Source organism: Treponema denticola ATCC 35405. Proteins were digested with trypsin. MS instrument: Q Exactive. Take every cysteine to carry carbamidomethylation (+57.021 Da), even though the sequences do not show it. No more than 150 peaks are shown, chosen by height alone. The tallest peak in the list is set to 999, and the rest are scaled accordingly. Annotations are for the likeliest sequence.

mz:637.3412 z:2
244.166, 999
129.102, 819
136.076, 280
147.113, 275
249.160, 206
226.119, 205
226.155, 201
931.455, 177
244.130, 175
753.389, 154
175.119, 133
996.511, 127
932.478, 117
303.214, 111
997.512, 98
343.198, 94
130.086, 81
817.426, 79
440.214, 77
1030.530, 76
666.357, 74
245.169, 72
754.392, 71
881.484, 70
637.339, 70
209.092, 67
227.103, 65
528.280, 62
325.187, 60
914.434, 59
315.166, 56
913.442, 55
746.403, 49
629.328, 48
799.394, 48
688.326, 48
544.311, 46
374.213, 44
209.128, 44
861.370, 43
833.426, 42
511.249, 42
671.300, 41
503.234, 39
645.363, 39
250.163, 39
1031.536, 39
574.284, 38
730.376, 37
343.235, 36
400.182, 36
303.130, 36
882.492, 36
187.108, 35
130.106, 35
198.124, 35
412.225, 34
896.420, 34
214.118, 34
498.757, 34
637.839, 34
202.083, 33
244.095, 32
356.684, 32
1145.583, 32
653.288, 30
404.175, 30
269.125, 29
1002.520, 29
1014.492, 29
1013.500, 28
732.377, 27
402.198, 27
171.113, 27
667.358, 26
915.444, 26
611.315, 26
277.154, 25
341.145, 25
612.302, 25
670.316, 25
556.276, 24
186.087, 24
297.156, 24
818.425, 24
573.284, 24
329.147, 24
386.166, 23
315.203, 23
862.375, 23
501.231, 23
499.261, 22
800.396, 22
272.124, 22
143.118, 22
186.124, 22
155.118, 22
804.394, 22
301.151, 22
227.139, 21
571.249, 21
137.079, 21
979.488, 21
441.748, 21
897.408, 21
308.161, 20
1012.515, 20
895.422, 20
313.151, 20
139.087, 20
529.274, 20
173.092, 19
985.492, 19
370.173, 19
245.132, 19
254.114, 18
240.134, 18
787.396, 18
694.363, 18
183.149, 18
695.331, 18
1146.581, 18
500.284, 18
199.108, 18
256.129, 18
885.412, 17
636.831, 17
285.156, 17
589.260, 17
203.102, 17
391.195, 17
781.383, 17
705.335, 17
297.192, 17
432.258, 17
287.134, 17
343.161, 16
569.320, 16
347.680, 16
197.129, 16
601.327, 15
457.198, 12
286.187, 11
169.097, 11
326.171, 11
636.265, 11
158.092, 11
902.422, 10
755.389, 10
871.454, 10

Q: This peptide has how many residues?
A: 12 amino acid residues.

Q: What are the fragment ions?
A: y1-H2O (129.102); y1-NH3 (130.086); y1-H2O M+1 (130.106); y1 (147.113); NA-CO internal (158.092); AT internal (173.092); NA internal (186.087); VN-CO internal (186.124); VP internal (197.129); SN internal (202.083); TT internal (203.102); VN internal (214.118); b2-H2O (226.119); y2-H2O (226.155); b2-NH3 (227.103); y2-NH3 (227.139); b2 (244.130); y2 (244.166); b2 M+1 (245.132); y2 M+1 (245.169); NAT-H2O internal (269.125); VNA internal (285.156); NAT internal (287.134); SNV internal (301.151); TSN internal (303.130); b6^2+ (315.166); a3 (315.203); b3-H2O (325.187); b3-NH3 (326.171); DVN internal (329.147); b3 (343.198); y3 (343.235); b7-H2O^2+ (356.684); DVNA internal (400.182); TSNV internal (402.198); TTSN internal (404.175); b4-NH3 (440.214); a5 (500.284); b5-NH3 (511.249); b5 (528.280); y5 (544.311); b6-H2O (611.315); b6-NH3 (612.302); b6 (629.328); parent^2+ (637.339); parent^2+ M+1 (637.839); y6 (645.363); b7 (730.376); y7 (746.403); b8-H2O (799.394); b8-H2O M+1 (800.396); b9-H2O (913.442); b9-NH3 (914.434); b9-NH3 M+1 (915.444); b9 (931.455); a10 (1002.520); b10-H2O (1012.515); b10-NH3 (1013.500); b10 (1030.530); b10 M+1 (1031.536); y11 (1145.583); y11 M+1 (1146.581)

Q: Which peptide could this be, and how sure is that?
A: KDVNATTSNVPK - 99%

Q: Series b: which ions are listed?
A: b2, b3, b5, b6, b7, b9 and b10.

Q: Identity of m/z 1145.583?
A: The peak at m/z 1145.583 is y11: the last 11 residues (DVNATTSNVPK), charge 1+.

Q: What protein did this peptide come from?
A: LysM domain protein (TDE_2281, Q73KD7), residues 221 to 232.

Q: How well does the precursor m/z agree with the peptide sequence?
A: With a calculated m/z of 637.3410, the error comes to +0.4 ppm.